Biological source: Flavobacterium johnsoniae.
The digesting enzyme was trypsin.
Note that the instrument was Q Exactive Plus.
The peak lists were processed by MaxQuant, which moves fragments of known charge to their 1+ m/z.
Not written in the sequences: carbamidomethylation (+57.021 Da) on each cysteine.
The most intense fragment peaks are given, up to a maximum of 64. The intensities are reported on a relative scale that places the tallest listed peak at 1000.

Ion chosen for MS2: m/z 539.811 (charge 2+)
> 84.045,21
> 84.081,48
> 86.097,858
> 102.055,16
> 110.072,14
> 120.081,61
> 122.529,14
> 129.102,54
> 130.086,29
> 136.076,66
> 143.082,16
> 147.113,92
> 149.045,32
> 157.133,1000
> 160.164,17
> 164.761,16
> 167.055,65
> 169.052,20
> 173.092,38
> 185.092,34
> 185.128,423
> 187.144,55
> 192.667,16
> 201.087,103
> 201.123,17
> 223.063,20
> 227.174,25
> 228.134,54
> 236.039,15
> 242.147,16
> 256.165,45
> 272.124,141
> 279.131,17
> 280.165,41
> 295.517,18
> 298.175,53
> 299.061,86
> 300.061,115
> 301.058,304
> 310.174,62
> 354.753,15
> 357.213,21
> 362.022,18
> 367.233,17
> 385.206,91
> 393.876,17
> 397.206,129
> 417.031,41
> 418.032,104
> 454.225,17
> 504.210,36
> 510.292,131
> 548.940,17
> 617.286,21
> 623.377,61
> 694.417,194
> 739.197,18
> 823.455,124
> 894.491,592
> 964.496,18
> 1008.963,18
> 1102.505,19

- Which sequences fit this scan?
  AIAEAILSYK
Confidence in the match: almost certain

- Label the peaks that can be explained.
  84.05  imm(E-H2O)
84.08  imm(K-NH3)
86.10  imm(L/I)
102.06  imm(E)
129.10  y1-H2O
130.09  y1-NH3
136.08  imm(Y)
147.11  y1
157.13  a2
173.09  int. AE-CO
185.13  b2
201.09  int. AE
201.12  int. LS
227.17  int. IL
256.17  b3
272.12  int. AEA
310.17  y2
357.21  a4
385.21  b4
397.21  y3
510.29  y4
623.38  y5
694.42  y6
823.46  y7
894.49  y8